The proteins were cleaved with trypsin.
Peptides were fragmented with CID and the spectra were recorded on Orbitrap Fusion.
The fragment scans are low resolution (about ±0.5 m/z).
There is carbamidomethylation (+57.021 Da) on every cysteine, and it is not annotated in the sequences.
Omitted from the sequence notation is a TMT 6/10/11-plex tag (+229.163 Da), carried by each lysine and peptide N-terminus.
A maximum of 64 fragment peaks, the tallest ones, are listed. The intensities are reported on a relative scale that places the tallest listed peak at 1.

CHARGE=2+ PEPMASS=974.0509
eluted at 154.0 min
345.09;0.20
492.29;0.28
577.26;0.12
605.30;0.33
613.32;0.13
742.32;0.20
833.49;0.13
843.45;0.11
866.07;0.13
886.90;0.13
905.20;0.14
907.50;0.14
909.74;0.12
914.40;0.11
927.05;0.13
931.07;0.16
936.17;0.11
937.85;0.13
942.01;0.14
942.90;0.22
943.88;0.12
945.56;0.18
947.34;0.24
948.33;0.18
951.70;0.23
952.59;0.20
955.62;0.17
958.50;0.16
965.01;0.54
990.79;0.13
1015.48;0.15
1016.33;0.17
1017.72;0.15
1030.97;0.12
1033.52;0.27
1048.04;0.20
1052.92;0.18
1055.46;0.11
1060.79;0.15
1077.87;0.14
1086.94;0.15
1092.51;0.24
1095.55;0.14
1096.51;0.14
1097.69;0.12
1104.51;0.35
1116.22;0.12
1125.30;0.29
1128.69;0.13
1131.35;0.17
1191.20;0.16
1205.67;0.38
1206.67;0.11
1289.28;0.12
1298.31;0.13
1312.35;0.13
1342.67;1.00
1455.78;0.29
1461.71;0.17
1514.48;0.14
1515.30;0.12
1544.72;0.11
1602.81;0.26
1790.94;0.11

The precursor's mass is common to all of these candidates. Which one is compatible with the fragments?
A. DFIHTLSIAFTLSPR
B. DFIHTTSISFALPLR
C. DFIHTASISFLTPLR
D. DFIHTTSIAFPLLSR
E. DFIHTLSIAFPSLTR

Option C.

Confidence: 0.99
Annotated peaks:
- 345.09: b1
- 577.26: a3
- 605.30: b3
- 742.32: b4
- 833.49: y7
- 843.45: b5
- 886.90: b14^2
- 914.40: b6
- 965.01: parent-H2O^2
- 1015.48: y9-H2O
- 1033.52: y9
- 1104.51: y10
- 1205.67: y11
- 1206.67: y11 M+1
- 1342.67: y12
- 1455.78: y13
- 1461.71: b11
- 1544.72: b12-H2O
- 1602.81: y14